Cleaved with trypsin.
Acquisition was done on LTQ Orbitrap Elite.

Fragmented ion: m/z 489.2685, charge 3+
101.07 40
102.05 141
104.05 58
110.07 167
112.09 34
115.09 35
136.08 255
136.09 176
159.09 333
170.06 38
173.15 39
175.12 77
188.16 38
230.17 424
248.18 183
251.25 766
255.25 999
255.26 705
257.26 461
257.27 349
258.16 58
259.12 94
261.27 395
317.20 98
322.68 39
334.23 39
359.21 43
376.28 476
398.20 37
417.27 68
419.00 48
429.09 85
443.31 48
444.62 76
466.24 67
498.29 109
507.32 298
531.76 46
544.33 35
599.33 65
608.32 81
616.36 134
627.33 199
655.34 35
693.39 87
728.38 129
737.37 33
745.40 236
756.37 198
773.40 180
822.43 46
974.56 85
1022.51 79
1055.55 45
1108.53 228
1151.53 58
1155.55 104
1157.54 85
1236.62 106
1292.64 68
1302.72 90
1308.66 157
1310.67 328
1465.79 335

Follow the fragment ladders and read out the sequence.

The 3+ precursor ion, m/z 489.2685, has neutral mass 1464.784 Da.

y series | from C-terminus | start H2O + H+ (19.018):
y1 376.28: +357.26 = K(+229.16)
y2 507.32: +131.04 = M
y3 693.39: +186.07 = W
y4 822.43: +129.04 = E
Remaining mass between the last y ion and MH+: 643.36 = a gap (residues unknown)

Take a proton (1.007) as the start and read the b series from the N-terminus:
b1 359.21: +358.20 = E with the terminal +229.16
b? 773.40: +414.19 = a gap (residues unknown)
Delta (MH+ - H2O - last b): 674.38 = a gap (residues unknown)

Between the cleavages of b 359.21 and y 822.43, by the precursor mass: 285.16 = a gap (could be E + R, or V + W, in either order)

Reading, N- to C-terminus: (+229.16)-E[gap 285.16]EWMK(+229.16) (unresolved stretches are given as masses).

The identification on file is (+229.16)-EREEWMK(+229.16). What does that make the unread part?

RE accounts for the 285.16 gap (calc. 285.144).
Calculated mass 1464.780 Da; observed 1464.784 Da.

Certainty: 0.99
Fragment assignments: Imm-E 102.05, Imm-M 104.05, Imm-R-17 112.09, Imm-W 159.09, tag ion 230.17, b2^2 258.16, b3^2 322.68, b1 359.21, y1 376.28, b2-17 498.29, y2 507.32, a3 616.36, b3-17 627.33, y3 693.39, a4 745.40, b4-17 756.37, b4 773.40, y4 822.43, p 1465.79